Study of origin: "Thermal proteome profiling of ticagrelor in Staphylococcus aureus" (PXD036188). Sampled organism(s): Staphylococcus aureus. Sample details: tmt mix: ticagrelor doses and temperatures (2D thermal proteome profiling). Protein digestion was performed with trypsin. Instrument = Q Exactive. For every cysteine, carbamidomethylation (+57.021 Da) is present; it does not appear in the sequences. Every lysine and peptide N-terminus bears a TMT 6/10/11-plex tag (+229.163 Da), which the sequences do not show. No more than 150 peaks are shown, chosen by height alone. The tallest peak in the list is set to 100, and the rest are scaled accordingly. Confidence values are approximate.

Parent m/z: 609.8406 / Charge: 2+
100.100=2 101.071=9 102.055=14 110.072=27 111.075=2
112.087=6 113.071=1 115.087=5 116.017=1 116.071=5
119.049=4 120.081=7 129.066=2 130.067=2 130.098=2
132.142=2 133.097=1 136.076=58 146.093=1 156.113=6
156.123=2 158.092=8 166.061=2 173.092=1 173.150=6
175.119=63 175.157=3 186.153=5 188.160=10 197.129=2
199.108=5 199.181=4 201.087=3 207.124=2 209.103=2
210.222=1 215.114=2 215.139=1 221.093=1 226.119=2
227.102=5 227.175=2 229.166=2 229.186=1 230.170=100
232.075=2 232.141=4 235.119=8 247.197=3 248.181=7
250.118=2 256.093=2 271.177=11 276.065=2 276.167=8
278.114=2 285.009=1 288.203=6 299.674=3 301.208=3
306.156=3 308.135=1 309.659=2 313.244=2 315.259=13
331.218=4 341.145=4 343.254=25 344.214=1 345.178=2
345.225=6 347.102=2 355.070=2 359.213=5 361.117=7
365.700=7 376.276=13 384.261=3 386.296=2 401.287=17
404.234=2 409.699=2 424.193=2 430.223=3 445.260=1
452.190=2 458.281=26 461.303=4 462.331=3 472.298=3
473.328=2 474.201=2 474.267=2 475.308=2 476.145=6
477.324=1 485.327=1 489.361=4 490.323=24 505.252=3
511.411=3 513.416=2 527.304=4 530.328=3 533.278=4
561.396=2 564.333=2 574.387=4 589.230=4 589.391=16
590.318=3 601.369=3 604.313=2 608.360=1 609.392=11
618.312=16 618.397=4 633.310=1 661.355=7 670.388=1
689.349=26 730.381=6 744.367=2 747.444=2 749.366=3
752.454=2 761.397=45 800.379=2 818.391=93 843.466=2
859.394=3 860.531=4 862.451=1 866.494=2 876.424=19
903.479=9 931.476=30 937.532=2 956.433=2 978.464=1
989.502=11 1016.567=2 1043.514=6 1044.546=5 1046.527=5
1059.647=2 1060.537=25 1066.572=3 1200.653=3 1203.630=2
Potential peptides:
  LDCAEIIR (confidence 0.99)
Mods: only the fixed ones | Formula: C49[13C]4H92N13[15N]O16S | Monoisotopic mass: 1217.6641 Da | Mass error: +2.1 ppm | Bond coverage: 7 of 7 | From protein: Protein-ADP-ribose hydrolase (SAV0325, P67343) | Species: Staphylococcus aureus | Precursor neutral mass: 1217.667 Da | Order taken from the database: none
Fragment matches:
* 175.119 = y1
* 288.203 = y2
* 401.287 = y3
* 530.328 = y4
* 601.369 = y5
* 761.397 = y6
* 876.424 = y7
* 343.254 = b1
* 458.281 = b2
* 618.312 = b3
* 689.349 = b4
* 818.391 = b5
* 931.476 = b6
* 158.092 = y1-NH3
* 271.177 = y2-NH3
* 384.261 = y3-NH3
* 744.367 = y6-NH3
* 859.394 = y7-NH3
* 800.379 = b5-H2O
* 315.259 = a1
* 590.318 = a3
* 661.355 = a4
* 903.479 = a6
* 173.092 = int(AE-CO)
* 199.181 = int(II-CO)
* 201.087 = int(AE)
* 227.175 = int(II)
* 232.075 = int(CA)
* 276.065 = int(DC)
* 347.102 = int(DCA)
* 361.117 = int(CAE)
* 474.201 = int(CAEI)
* 476.145 = int(DCAE)
* 102.055 = immonium E
* 112.087 = immonium R-NH3
* 230.170 = whole tag